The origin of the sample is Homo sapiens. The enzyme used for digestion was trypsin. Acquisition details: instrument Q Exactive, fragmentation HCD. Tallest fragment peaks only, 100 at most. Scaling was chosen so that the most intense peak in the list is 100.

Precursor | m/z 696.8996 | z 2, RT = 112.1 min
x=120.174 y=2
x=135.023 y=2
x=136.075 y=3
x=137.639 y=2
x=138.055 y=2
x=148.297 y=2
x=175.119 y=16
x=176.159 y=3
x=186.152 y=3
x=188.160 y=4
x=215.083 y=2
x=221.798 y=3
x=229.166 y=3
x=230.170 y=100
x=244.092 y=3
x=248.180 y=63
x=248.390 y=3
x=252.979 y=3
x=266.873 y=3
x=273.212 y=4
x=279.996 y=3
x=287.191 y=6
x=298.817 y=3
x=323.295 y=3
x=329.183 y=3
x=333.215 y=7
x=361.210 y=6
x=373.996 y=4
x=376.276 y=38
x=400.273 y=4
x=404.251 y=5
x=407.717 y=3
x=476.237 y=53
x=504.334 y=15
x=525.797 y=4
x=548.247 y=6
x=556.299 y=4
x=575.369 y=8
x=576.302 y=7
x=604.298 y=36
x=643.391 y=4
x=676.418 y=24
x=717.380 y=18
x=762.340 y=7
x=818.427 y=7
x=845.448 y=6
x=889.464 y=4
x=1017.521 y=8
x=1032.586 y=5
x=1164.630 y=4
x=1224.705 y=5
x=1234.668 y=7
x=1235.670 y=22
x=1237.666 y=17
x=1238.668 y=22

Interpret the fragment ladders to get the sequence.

With m/z 696.8996 and charge 2+, the precursor has a neutral mass of 1391.785 Da.

The y series is read from the C-terminus and starts from water plus a proton (19.018):
y1 376.276: +357.258 = K(+229.16)
y2 504.334: +128.058 = Q
y3 575.369: +71.035 = A
y4 676.418: +101.049 = T
y ion 1032.586: +356.168 = a gap, left open
The gap from the last y ion to the whole peptide (MH+) is 360.21, which corresponds to M with the terminal +229.16

The b ladder begins at 1.007 (a proton) and is read from the N-terminus:
b1 361.210: +360.203 = M with the terminal +229.16
b2 476.237: +115.027 = D
b3 604.298: +128.061 = Q
b4 717.380: +113.082 = L/I
b5 818.427: +101.047 = T
b6 889.464: +71.037 = A
b7 1017.521: +128.057 = Q
What is left from the last b ion to MH+ less water: 357.26 = K(+229.16)

The matching peptide is [TMT6plex]-MDQITAQK[TMT6plex]; 1391.785 Da is its calculated mass. These steps cannot tell L from I.

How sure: almost certain
Peak annotations:
230.170  whole tag
333.215  a1
361.210  b1
376.276  y1
476.237  b2
504.334  y2
575.369  y3
576.302  a3
604.298  b3
676.418  y4
717.380  b4
818.427  b5
889.464  b6
1017.521  b7
1032.586  y7